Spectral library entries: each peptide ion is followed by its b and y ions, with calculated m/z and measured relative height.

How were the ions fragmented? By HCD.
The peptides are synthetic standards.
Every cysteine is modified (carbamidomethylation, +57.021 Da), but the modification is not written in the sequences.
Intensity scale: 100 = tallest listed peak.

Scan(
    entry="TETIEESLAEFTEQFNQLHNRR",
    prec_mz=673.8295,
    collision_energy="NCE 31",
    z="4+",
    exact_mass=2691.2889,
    peaks=[(175.119, 6, "y1"), (231.098, 17, "b2"), (332.145, 8, "b3"), (469.257, 2, "y7^2+"), (542.792, 10, "y8^2+"), (574.272, 2, "b5"), (606.821, 25, "y9^2+"), (671.342, 37, "y10^2+"), (721.866, 75, "y11^2+"), (790.346, 10, "b7"), (795.400, 100, "y12^2+"), (859.922, 82, "y13^2+"), (895.440, 95, "y14^2+"), (903.431, 3, "b8"), (951.982, 10, "y15^2+"), (974.468, 3, "b9"), (995.498, 11, "y16^2+"), (1060.019, 13, "y17^2+"), (1124.524, 20, "b19^2+"), (1124.541, 20, "y18^2+")]
)

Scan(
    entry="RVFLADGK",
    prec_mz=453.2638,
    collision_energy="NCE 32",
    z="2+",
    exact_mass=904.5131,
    peaks=[(147.113, 16, "y1"), (204.134, 82, "y2"), (256.177, 2, "b2"), (258.668, 1, "b4^2+"), (294.187, 1, "b5^2+"), (319.161, 10, "y3"), (380.211, 1, "b7^2+"), (390.198, 4, "y4"), (403.245, 9, "b3"), (503.282, 2, "y5"), (516.329, 19, "b4"), (587.366, 20, "b5"), (650.351, 3, "y6"), (702.393, 100, "b6"), (749.419, 2, "y7"), (759.415, 20, "b7")]
)

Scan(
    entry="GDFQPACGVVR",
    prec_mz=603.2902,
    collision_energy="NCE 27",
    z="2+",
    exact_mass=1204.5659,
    peaks=[(173.056, 1, "b2"), (175.119, 2, "y1"), (274.187, 2, "y2"), (320.124, 11, "b3"), (331.176, 1, "y6^2+"), (373.256, 1, "y3"), (379.703, 8, "y7^2+"), (430.277, 3, "y4"), (443.732, 1, "y8^2+"), (448.183, 4, "b4"), (517.266, 1, "y9^2+"), (545.235, 1, "b5"), (590.308, 4, "y5"), (616.273, 1, "b6"), (661.345, 4, "y6"), (758.398, 100, "y7"), (776.303, 1, "b7"), (886.456, 4, "y8"), (932.393, 1, "b9"), (1033.525, 1, "y9")]
)

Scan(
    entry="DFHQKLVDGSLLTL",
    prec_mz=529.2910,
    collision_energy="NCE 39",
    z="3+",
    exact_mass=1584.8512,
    peaks=[(132.102, 100, "y1"), (233.150, 66, "y2"), (263.103, 2, "b2"), (385.203, 5, "b6^2+"), (400.162, 31, "b3"), (434.737, 4, "b7^2+"), (492.251, 5, "b8^2+"), (528.220, 32, "b4"), (529.826, 7, "y10^2+"), (564.278, 7, "b10^2+"), (656.315, 10, "b5"), (769.399, 13, "b6"), (868.468, 10, "b7"), (983.495, 6, "b8"), (1127.548, 7, "b10"), (1240.632, 3, "b11")]
)

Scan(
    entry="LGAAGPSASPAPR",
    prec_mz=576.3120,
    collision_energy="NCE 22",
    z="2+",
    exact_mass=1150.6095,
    peaks=[(171.113, 8, "b2"), (175.119, 1, "y1"), (242.150, 30, "b3"), (272.172, 7, "y2"), (313.187, 38, "b4"), (370.208, 46, "b5"), (391.711, 19, "y8^2+"), (420.222, 19, "y9^2+"), (440.262, 25, "y4"), (455.741, 24, "y10^2+"), (467.261, 2, "b6"), (491.259, 29, "y11^2+"), (519.770, 18, "y12^2+"), (527.294, 36, "y5"), (554.293, 6, "b7"), (598.331, 15, "y6"), (625.330, 16, "b8"), (685.363, 6, "y7"), (712.362, 8, "b9"), (782.416, 100, "y8"), (839.437, 86, "y9"), (880.452, 4, "b11"), (910.474, 17, "y10"), (981.511, 3, "y11"), (1038.533, 4, "y12")]
)

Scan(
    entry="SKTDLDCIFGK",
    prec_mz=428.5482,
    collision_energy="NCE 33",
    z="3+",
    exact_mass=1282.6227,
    peaks=[(147.113, 44, "y1"), (204.134, 74, "y2"), (216.134, 23, "b2"), (216.608, 4, "b4^2+"), (312.662, 2, "y5^2+"), (317.182, 3, "b3"), (330.664, 4, "b6^2+"), (351.203, 100, "y3"), (432.209, 38, "b4"), (464.287, 24, "y4"), (545.293, 15, "b5"), (598.803, 2, "y10^2+"), (624.317, 23, "y5"), (660.320, 12, "b6"), (739.344, 9, "y6"), (820.351, 7, "b7")]
)